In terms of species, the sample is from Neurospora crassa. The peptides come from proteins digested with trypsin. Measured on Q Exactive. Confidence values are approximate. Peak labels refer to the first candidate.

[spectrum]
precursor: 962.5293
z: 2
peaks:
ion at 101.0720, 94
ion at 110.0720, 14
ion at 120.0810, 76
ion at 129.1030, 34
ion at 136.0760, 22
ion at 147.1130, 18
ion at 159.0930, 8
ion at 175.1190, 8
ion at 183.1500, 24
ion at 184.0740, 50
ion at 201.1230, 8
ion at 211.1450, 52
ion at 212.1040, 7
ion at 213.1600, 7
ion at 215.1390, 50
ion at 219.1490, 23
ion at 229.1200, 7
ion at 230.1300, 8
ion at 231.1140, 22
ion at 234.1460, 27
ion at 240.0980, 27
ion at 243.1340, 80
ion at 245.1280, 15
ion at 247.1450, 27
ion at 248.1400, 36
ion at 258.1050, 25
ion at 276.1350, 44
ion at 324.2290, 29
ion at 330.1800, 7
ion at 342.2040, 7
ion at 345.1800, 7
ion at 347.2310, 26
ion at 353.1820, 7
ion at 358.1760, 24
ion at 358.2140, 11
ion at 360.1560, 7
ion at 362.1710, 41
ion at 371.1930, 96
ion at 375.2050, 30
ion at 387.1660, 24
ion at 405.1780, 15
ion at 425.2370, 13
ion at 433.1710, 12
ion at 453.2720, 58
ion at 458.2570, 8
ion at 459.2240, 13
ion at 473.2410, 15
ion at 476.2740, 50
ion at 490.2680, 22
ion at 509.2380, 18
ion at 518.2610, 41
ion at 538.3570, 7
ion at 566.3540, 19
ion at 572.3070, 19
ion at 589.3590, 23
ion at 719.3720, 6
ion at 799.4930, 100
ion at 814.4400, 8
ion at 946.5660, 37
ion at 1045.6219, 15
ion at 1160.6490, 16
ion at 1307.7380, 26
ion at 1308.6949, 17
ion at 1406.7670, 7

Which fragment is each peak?
y1+ at 147.1130; y2+ at 234.1460; y3+ at 347.2310; y4+ at 476.2740; y5+ at 589.3590; y7+ at 799.4930; y8+ at 946.5660; y9+ at 1045.6219; y10+ at 1160.6490; y11+ at 1307.7380; y12+ at 1406.7670; b2+ at 243.1340; b3+ at 371.1930; b4+ at 518.2610; y1-H2O+ at 129.1030; y4-H2O+ at 458.2570; y10-NH3++ at 572.3070; b3-H2O+ at 353.1820; a2+ at 215.1390; a4+ at 490.2680; int(PL-CO) at 183.1500; int(LS) at 201.1230; int(PL) at 211.1450; int(FV-CO) at 219.1490; int(FP) at 245.1280; int(FV) at 247.1450; int(QF-CO) at 248.1400; int(QF) at 276.1350; int(PLI) at 324.2290; int(FPL) at 358.2140; int(VFD) at 362.1710; int(QFV) at 375.2050; int(EQF-H2O) at 387.1660; int(EQF) at 405.1780; int(PLIE) at 453.2720; int(DVFP) at 459.2240; int(FVFD) at 509.2380; int(PLIEL) at 566.3540; immonium Q at 101.0720; immonium F at 120.0810

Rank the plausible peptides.
LEQFVFDVFPLIELSK - secure

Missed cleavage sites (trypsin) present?
Missed sites: 0.

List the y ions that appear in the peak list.
y1, y2, y3, y4, y5, y7, y8, y9, y10, y11 and y12.

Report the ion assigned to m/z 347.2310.
m/z 347.2310 is assigned as y3+, that is, the last 3 residues (LSK), charge 1+.